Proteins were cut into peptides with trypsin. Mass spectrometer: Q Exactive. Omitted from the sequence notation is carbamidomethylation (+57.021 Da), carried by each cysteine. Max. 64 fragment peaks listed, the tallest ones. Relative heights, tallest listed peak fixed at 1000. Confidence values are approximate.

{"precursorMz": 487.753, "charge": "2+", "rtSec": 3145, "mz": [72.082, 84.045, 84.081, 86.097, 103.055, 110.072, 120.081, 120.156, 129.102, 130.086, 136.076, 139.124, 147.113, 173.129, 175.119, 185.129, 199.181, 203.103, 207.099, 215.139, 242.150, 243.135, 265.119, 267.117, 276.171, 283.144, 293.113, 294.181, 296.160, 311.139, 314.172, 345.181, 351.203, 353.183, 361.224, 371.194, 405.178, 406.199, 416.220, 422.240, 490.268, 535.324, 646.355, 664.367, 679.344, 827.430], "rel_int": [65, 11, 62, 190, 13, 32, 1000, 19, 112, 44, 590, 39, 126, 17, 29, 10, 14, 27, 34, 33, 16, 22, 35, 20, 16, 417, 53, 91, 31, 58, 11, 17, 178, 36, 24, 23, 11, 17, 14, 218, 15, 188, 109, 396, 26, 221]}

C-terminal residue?
Lysine (K).

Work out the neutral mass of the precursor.
Taking the proton mass 1.00728 off the m/z and then multiplying by 2 gives 973.491 Da.

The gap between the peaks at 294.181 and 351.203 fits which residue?
With a residue mass of 57.021, glycine (G) matches the gap of 57.022.

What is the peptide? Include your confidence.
{"FYELAGFK": "firm, 99%"}

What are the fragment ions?
m/z 84.045: imm E-H2O
m/z 84.081: imm K-NH3
m/z 86.097: imm L/I
m/z 120.081: imm F
m/z 129.102: y1-H2O
m/z 130.086: y1-NH3
m/z 136.076: imm Y
m/z 147.113: y1
m/z 185.129: internal LA
m/z 215.139: internal EL-CO
m/z 242.150: internal LAG
m/z 243.135: internal EL
m/z 265.119: internal YE-CO
m/z 276.171: y2-H2O
m/z 283.144: a2
m/z 293.113: internal YE
m/z 294.181: y2
m/z 296.160: internal ELA-H2O
m/z 311.139: b2
m/z 314.172: internal ELA
m/z 351.203: y3
m/z 371.194: internal ELAG
m/z 406.199: internal YEL
m/z 422.240: y4
m/z 535.324: y5
m/z 646.355: y6-H2O
m/z 664.367: y6
m/z 827.430: y7

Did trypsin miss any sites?
No missed sites.

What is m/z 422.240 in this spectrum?
That's y4 at m/z 422.240, in other words the last 4 residues (AGFK), charge 1+.